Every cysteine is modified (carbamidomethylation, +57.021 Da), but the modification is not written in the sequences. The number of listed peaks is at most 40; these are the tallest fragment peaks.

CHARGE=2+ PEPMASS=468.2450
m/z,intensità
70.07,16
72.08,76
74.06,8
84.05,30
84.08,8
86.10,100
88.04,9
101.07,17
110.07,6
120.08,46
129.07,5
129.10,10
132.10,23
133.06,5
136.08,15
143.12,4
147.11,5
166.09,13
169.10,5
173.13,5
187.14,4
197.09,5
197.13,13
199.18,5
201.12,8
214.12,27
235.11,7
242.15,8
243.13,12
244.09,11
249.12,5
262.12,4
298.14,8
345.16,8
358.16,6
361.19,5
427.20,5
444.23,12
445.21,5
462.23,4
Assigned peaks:
- y1 +I, 132.10
- b2 +VN, 214.12
- b3 +F, 361.19
- b4 +T, 462.23
- y2-18, 242.15
- y2-17, 243.13
- y3-17, 358.16
- b2-17, 197.09
- b4-18, 444.23
- b4-17, 445.21
- int. TV-28, 173.13
- int. TV, 201.12
- int. DQ, 244.09
- int. FT, 249.12
- int. NF, 262.12
- Imm-V, 72.08
- Imm-T, 74.06
- Imm-Q-17, 84.05
- Imm-L/I, 86.10
- Imm-D, 88.04
- Imm-Q, 101.07
- Imm-F, 120.08
Matches: {"VNFTVDQI": 0.95}
Monoisotopic mass: 934.4760 Da; Precursor mass error: -0.6 ppm; Matched intensity: 75%; Bonds covered: 4 of 7; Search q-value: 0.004; Protein match: Elongation factor 2 (Eef2, P58252); Location: 2-9; Organism: Mus musculus; Observed mass: 934.475 Da

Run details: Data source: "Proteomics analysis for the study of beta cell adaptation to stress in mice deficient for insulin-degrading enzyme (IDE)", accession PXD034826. The biological source of the sample is Mus musculus. The study asks how deficiency of insulin-degrading enzyme (IDE) affects protein homeostasis and the unfolded protein response in pancreatic beta cells. Islets from three IDE knockout and three wild-type non-obese diabetic (NOD) mice were compared by label-free proteomics, each sample injected three times. Recorded for this sample: strain: NOD; material: pancreatic islets. enzyme=trypsin. The experiment used timsTOF as its mass spectrometer. The software merged each recognised isotope cluster into one peak at charge 1.